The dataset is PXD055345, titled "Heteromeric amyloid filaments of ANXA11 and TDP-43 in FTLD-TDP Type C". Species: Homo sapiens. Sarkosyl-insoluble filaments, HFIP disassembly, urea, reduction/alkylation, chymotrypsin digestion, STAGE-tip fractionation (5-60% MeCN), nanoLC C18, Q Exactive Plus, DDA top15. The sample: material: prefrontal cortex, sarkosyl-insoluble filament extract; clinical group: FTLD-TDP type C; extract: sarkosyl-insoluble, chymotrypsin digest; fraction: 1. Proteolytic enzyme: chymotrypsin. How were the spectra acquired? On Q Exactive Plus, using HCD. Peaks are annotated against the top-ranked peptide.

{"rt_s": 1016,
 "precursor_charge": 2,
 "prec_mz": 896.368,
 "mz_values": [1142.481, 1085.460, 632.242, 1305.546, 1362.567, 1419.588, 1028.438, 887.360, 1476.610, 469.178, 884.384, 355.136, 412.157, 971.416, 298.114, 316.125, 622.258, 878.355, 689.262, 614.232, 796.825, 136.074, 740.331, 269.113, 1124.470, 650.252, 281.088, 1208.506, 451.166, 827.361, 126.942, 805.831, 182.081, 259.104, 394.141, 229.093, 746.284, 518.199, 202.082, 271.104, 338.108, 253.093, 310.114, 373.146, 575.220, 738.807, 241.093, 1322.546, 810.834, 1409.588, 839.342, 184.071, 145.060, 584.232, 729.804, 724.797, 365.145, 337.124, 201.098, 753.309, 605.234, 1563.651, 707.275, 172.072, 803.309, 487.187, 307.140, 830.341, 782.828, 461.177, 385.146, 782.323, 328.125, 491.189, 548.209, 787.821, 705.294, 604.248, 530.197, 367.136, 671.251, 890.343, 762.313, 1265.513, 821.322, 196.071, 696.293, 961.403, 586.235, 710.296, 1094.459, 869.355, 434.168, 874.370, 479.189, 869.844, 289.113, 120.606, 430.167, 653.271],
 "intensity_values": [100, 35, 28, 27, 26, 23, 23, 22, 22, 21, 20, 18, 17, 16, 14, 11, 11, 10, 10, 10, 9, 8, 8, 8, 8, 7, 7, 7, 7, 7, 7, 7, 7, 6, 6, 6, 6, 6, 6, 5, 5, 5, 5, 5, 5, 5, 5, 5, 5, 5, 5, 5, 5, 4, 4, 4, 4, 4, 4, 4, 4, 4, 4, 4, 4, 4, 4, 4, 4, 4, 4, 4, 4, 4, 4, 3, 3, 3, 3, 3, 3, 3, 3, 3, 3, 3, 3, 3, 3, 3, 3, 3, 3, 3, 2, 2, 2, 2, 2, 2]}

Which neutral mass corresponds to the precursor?
With 1.00728 as the proton mass, (m/z − 1.00728) × 2 = 1790.721 Da.

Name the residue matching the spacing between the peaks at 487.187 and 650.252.
Taking the difference yields 163.065, in agreement with tyrosine (Y), residue mass 163.063.

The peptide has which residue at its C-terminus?
Residue: tyrosine (Y).

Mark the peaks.
136.074: imm Y
145.060: GS internal
172.072: b3
182.081: y1
184.071: GGS-H2O internal
201.098: a4
202.082: GGS internal
229.093: b4
259.104: GGGS internal
269.113: y2
289.113: GSGS internal
298.114: b5-H2O
316.125: b5
355.136: b6-H2O
365.145: y4-H2O
373.146: b6
412.157: b7-H2O
430.167: b7
469.178: b8-H2O
487.187: b8
584.232: y7
622.258: a9
632.242: b9-H2O
650.252: b9
653.271: y15++
689.262: b10-H2O
696.293: b19-H2O++
705.294: b19++
707.275: b10
710.296: y17++
724.797: b20-H2O++
729.804: y18-H2O++
738.807: y18++
740.331: y8
746.284: b11-H2O
753.309: b21-H2O++
762.313: b21++
782.323: y19++
782.828: y19++ 13C
796.825: b22-H2O++
803.309: b12-H2O
805.831: b22++
810.834: y20++
821.322: b12
827.361: y9
830.341: y21-H2O++
839.342: y21++
884.384: y10
887.360: p-H2O++
890.343: b13-H2O
971.416: y11
1028.438: y12
1085.460: y13
1124.470: y14-H2O
1142.481: y14
1208.506: b16
1265.513: b17
1305.546: y15
1322.546: b18
1362.567: y16
1409.588: b19
1419.588: y17
1476.610: y18
1563.651: y19

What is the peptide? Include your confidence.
{"GGGGSGGGYGGGSGSRGGSGGSY": 0.99}

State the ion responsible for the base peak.
m/z 1142.481 is identified as y14, representing the last 14 residues (GGGSGSRGGSGGSY), charge 1+.

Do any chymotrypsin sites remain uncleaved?
The chain stayed uncut after Y9, which makes 1.